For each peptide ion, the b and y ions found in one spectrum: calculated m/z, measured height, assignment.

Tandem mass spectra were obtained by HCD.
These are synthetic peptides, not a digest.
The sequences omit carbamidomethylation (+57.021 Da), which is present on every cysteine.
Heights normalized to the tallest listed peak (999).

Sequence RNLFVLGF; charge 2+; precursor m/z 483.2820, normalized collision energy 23
166.086 470 y1
223.108 789 y2
266.156 10 b4^2+
315.690 50 b5^2+
336.192 200 y3
372.232 60 b6^2+
384.235 20 b3
400.742 70 b7^2+
435.260 20 y4
531.304 90 b4
630.372 669 b5
743.456 999 b6
800.478 509 b7

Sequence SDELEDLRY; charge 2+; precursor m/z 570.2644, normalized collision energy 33
182.081 190 y1
203.066 849 b2
332.109 619 b3
338.182 150 y2
445.193 80 b4
451.266 909 y3
566.293 480 y4
695.336 999 y5
808.420 729 y6
937.463 360 y7
958.448 40 b8
1052.490 70 y8

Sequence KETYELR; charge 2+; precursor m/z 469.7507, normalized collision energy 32
175.119 130 y1
258.145 60 b2
288.203 330 y2
417.246 60 y3
580.309 160 y4
681.357 949 y5
810.399 999 y6

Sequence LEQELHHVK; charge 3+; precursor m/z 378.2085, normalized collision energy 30
147.113 833 y1
192.124 26 y3^2+
243.134 346 b2
246.181 525 y2
260.653 218 y4^2+
317.195 205 y5^2+
371.193 128 b3
381.716 90 y6^2+
383.240 999 y3
445.746 154 y7^2+
500.235 64 b4
510.267 320 y8^2+
520.299 858 y4
633.383 448 y5
762.426 577 y6

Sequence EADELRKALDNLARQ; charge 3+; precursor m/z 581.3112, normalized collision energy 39
147.076 140 y1
201.087 120 b2
303.178 130 y2
316.114 70 b3
374.215 719 y3
445.157 20 b4
457.241 60 b8^2+
487.299 460 y4
514.796 30 y9^2+
571.296 30 b10^2+
592.847 140 y10^2+
601.342 999 y5
649.389 450 y11^2+
713.910 330 y12^2+
716.369 699 y6
771.423 729 y13^2+
798.429 70 b14^2+
806.942 360 y14^2+
829.453 290 y7
842.437 50 b7
900.490 190 y8
913.474 30 b8
1028.585 110 y9

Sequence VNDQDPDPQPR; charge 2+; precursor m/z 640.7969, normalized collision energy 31
175.119 60 y1
214.119 220 b2
272.172 190 y2
329.146 170 b3
355.185 30 y6^2+
457.204 30 b4
497.283 999 y4
572.231 110 b5
612.310 30 y5
709.363 839 y6
824.390 200 y7
952.448 100 y8
1067.475 170 y9

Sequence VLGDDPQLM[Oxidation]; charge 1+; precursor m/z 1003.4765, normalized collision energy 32
166.053 80 y1
213.160 90 b2
279.137 330 y2
385.208 20 b4
407.196 40 y3
500.235 160 b5
504.249 999 y4
597.288 10 b6
619.276 60 y5
725.346 190 b7
791.324 20 y7
838.430 100 b8
904.408 20 y8

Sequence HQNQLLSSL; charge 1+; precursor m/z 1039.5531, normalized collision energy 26
266.125 200 b2
380.168 80 b3
508.226 290 b4
621.310 639 b5
660.393 30 y6
734.394 999 b6
774.436 90 y7
821.426 430 b7
902.494 70 y8
908.458 270 b8

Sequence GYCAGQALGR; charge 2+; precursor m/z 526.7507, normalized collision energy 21
175.119 40 y1
221.092 120 b2
232.140 200 y2
345.224 90 y3
381.123 380 b3
416.262 160 y4
416.708 999 y8^2+
452.160 120 b4
498.240 40 y9^2+
544.320 90 y5
601.342 609 y6
637.240 50 b6
672.379 619 y7
708.277 40 b7
821.361 70 b8
832.409 370 y8

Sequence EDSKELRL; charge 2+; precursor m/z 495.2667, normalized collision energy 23
132.102 30 y1
245.077 70 b2
288.203 40 y2
329.716 30 y5^2+
332.109 20 b3
373.232 999 y6^2+
401.287 190 y3
429.719 270 b7^2+
430.745 220 y7^2+
460.204 30 b4
530.330 270 y4
589.246 70 b5
658.425 80 y5
745.457 130 y6

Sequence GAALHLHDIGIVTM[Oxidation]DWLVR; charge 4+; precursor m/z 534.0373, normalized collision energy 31
129.066 100 b2
175.119 290 y1
200.103 90 b3
274.187 360 y2
287.179 20 y4^2+
350.698 30 b7^2+
387.271 999 y3
408.212 220 b8^2+
418.210 30 y6^2+
450.246 70 b5
464.754 110 b9^2+
468.734 40 y7^2+
493.264 899 b10^2+
549.806 549 b11^2+
563.330 60 b6
573.351 519 y4
599.341 150 b12^2+
649.864 70 b13^2+
688.378 689 y5
700.389 50 b7
780.896 70 b15^2+
815.416 110 b8
835.413 120 y6
928.500 100 b9
936.461 60 y7
985.521 260 b10
1098.605 160 b11
1197.674 60 b12

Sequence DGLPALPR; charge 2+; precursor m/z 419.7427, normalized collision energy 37
173.056 80 b2
175.119 100 y1
272.172 200 y2
277.176 270 y5^2+
385.256 200 y3
456.293 529 y4
553.346 999 y5

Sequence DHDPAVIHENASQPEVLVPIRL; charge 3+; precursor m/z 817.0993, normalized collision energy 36
132.102 21 y1
253.093 161 b2
288.203 54 y2
368.120 935 b3
401.287 21 y3
443.214 172 b8^2+
465.173 43 b4
498.340 719 y4
507.736 183 b9^2+
536.210 129 b5
564.757 398 b10^2+
597.408 354 y5
600.276 269 b11^2+
635.278 430 b6
643.792 140 b12^2+
707.821 107 b13^2+
710.492 398 y6
748.362 247 b7
809.561 301 y7
820.869 54 b15^2+
851.468 21 y15^2+
885.421 64 b8
938.603 150 y8
1014.464 43 b9
1035.656 999 y9
1041.589 43 y19^2+
1128.507 21 b10
1163.715 75 y10
1199.544 32 b11
1250.747 86 y11
1286.576 21 b12
1321.784 21 y12
1414.635 21 b13
1435.827 21 y13